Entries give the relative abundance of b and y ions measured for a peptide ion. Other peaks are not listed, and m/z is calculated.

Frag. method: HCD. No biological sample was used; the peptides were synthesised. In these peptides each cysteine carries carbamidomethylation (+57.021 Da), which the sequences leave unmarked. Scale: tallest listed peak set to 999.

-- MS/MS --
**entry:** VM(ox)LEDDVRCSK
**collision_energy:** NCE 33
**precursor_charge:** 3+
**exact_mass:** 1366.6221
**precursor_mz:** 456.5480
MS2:
147.113 319 y1
234.145 40 y2
247.111 244 b2
325.176 999 y5^2
360.195 35 b3
382.690 72 y6^2
394.175 39 y3
440.203 192 y7^2
504.724 328 y8^2
550.277 106 y4
561.266 801 y9^2
634.784 414 y10^2
649.345 188 y5
764.372 87 y6
879.399 199 y7
1008.441 113 y8

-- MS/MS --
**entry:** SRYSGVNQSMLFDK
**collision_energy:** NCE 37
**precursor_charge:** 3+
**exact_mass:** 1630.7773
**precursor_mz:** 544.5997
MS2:
147.113 295 y1
262.140 462 y2
327.170 15 y5^2
382.688 17 b7^2
407.204 18 b3
409.208 476 y3
446.717 21 b8^2
494.236 74 b4
522.292 333 y4
551.257 999 b5
650.326 526 b6
653.333 253 y5
740.365 310 y6
764.369 251 b7
868.423 45 y7
892.427 52 b8
982.466 43 y8

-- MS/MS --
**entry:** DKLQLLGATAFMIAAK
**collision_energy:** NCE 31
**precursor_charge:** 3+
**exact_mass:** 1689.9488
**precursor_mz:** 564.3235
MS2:
145.097 135 y3^2
147.113 224 y1
218.150 161 y2
243.140 48 b4^2
244.129 120 b2
289.187 232 y3
340.694 56 y6^2
356.224 31 b6^2
357.213 72 b3
376.212 33 y7^2
384.734 57 b7^2
402.271 358 y4
462.255 56 y9^2
470.777 56 b9^2
485.272 217 b4
533.312 461 y5
598.356 628 b5
680.380 999 y6
711.440 203 b6
724.421 30 y14^2
751.417 531 y7
768.461 255 b7
839.499 208 b8
852.465 383 y8
923.502 109 y9
940.546 78 b9
980.523 384 y10
1011.583 51 b10

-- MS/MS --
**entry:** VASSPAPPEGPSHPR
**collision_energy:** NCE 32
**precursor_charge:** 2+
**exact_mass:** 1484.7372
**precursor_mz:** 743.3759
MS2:
171.113 99 b2
175.119 60 y1
258.145 38 b3
272.172 110 y2
345.177 25 b4
438.720 48 y8^2
487.246 999 y9^2
513.267 22 b6
522.765 20 y10^2
571.291 147 y11^2
593.315 39 y5
614.807 49 y12^2
650.337 125 y6
658.323 47 y13^2
693.842 20 y14^2
876.432 138 y8
973.485 603 y9
1044.522 93 y10
1141.575 359 y11
1214.580 27 b13
1228.607 22 y12
1315.639 50 y13

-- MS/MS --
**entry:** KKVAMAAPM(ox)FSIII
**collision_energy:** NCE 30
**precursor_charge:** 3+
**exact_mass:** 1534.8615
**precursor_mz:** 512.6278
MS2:
129.102 85 b2^2
132.102 999 y1
245.186 390 y2
472.756 300 b9^2
546.291 240 b10^2
558.343 74 b5
589.807 670 b11^2
629.380 132 b6
646.349 619 b12^2
700.417 295 b7
702.891 211 b13^2
944.506 37 b9
1291.690 42 b12

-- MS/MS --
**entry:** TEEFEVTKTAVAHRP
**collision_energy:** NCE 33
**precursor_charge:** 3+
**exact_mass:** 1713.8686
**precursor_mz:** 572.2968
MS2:
116.071 94 y1
205.119 24 y3^2
231.098 730 b2
240.638 41 y4^2
272.172 74 y2
290.172 37 y5^2
325.690 17 y6^2
360.140 199 b3
376.214 23 y7^2
409.231 154 y3
440.262 62 y8^2
480.268 339 y4
490.785 174 y9^2
507.209 33 b4
533.259 15 b9^2
540.320 233 y10^2
579.336 258 y5
604.841 292 y11^2
636.251 23 b5
650.373 231 y6
678.375 564 y12^2
735.320 12 b6
742.896 999 y13^2
751.421 445 y7
807.418 192 y14^2
836.367 13 b7
879.516 128 y8
964.462 9 b8
980.564 217 y9
1079.632 49 y10
1136.547 14 b10
1208.675 25 y11

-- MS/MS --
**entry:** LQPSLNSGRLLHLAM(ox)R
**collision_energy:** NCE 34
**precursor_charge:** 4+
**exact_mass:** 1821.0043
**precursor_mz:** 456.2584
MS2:
175.119 437 y1
242.150 541 b2
322.171 57 y5^2
339.203 49 b3
393.191 129 y3
428.572 47 y11^3
466.266 59 y12^3
495.277 119 y13^3
527.628 312 y14^3
541.816 62 y9^2
585.332 234 y10^2
642.354 505 y11^2
643.334 176 y5
653.362 91 b6
698.896 455 y12^2
715.417 94 b13^2
742.412 999 y13^2
756.419 39 y6